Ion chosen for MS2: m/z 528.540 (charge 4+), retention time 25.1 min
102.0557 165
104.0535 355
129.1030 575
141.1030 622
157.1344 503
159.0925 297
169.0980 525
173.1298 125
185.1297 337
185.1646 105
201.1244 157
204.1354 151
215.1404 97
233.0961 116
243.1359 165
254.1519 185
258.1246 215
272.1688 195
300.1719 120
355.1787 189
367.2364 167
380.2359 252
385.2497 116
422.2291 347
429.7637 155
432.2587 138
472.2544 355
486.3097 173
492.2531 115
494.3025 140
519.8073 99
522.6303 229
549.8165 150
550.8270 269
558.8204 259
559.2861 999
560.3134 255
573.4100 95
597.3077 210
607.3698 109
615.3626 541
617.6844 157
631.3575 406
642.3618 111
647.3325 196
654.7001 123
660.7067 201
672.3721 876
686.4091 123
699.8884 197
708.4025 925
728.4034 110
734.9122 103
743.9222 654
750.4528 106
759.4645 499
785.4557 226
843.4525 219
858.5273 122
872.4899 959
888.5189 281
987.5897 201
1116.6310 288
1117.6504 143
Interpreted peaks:
432.2587  y4
560.3134  y5 +Q
631.3575  y6 +A
759.4645  y7 +K
380.2359  y7^2
858.5273  y8 +V
429.7637  y8^2
486.3097  y9^2 +I
550.8270  y10^2 +E
607.3698  y11^2 +L
686.4091  y13^2 +SA
750.4528  y14^2 +K
617.6844  y17^3 +DHV
660.7067  y18^3 +E
233.0961  a2
102.0557  Imm-E
104.0535  Imm-M
ID: MEDHVKSALEIVKAQASVR
Match probability: 0.99
Share of listed intensity explained: 20%
Cleavages seen: 12 of 18
From protein: Transcriptional regulator (C3Y92_04355, A0A4P6HJ90)
Measured neutral mass: 2110.131 Da
Order taken from the database: D3-V5, S7-A8, A16-R19
Likely interfering peptide: ALSLLSPAER/2 at m/z 528.81, with b2 185.1297, b4 385.2497, y4 472.2544, y5 559.2861, y6 672.3721, y7 785.4557, y8 872.4899

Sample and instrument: The sample: material: cells; genotype: wild type; treatment: electron donor: ethanol; dose: 20 mM; medium: sulfate basal medium with cobalt and vitamin B12; time: mid-exponential phase. The digest was prepared with trypsin. Fragmentation by HCD; spectra measured on Orbitrap Exploris 480.